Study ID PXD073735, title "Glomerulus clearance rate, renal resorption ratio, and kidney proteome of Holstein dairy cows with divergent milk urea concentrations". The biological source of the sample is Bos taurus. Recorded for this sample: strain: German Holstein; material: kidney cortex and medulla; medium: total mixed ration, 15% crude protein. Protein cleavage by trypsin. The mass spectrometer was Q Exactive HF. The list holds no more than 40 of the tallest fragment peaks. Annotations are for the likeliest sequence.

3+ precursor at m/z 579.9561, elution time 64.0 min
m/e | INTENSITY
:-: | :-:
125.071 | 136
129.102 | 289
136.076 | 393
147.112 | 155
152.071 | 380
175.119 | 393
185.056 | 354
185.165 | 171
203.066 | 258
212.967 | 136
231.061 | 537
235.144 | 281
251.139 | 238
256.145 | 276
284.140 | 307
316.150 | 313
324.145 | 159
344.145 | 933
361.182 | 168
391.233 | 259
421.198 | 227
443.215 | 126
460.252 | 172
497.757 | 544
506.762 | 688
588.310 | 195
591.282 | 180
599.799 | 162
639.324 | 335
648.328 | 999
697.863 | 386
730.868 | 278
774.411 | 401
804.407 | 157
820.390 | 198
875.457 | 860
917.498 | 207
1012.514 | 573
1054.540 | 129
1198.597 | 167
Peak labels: 175.119 is y1; 203.066 is a2; 231.061 is b2; 256.145 is int. PW-CO; 284.140 is int. PW; 316.150 is a3; 324.145 is int. WH; 344.145 is b3; 361.182 is y3; 421.198 is int. PWH; 443.215 is b4; 460.252 is y4; 497.757 is y9-H2O++; 506.762 is y9++; 588.310 is y5; 599.799 is y10++; 639.324 is y11-H2O++; 648.328 is y11++; 697.863 is y12++; 774.411 is y7; 875.457 is y8; 1012.514 is y9; 1198.597 is y10
Best match: DDIVPWHTSVQVADR
Match confidence: 99%
Could also be: none found
Mods: none; Monoisotopic mass: 1736.8482 Da; Error: -1.0 ppm; Matched intensity: 70%; Bond coverage: 11 of 14; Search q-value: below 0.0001; Source protein: Palmitoyl-protein thioesterase ABHD10, mitochondrial (ABHD10, Q5E9H9); Protein's organism: Bos taurus